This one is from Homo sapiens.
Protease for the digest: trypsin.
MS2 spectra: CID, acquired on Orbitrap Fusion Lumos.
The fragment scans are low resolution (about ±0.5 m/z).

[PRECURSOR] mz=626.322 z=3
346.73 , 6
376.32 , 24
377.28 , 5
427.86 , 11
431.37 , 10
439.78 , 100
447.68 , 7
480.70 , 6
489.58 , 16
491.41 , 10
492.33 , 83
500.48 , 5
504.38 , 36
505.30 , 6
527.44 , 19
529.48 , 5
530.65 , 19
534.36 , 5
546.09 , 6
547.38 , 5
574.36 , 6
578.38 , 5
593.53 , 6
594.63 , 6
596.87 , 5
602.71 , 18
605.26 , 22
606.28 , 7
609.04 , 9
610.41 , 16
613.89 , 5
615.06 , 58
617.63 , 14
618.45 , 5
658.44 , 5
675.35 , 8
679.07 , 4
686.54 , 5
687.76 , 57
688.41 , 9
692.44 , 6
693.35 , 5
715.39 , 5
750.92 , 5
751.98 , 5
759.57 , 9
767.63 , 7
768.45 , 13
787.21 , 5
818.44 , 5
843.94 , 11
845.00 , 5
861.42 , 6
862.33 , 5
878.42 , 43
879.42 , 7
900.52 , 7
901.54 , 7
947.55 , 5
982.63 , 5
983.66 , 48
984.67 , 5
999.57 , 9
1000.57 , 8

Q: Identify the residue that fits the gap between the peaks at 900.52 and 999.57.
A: Observed difference: 99.05. Matching residue: valine (V). Residue mass: 99.07.

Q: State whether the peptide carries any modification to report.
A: Yes, record a TMT 6/10/11-plex tag on K15.

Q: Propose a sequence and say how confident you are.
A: TAAVWEEIVGESNDK[TMT6plex], probability 99%

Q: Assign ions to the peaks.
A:
376.32 → y1+
491.41 → y2+
605.26 → y3+
692.44 → y4+
878.42 → y6+
439.78 → y6++
489.58 → y7++
610.41 → y9++
658.44 → b6+
900.52 → b8+
999.57 → b9+
843.94 → y13-H2O++
377.28 → y1+ iso1
606.28 → y3+ iso1
879.42 → y6+ iso1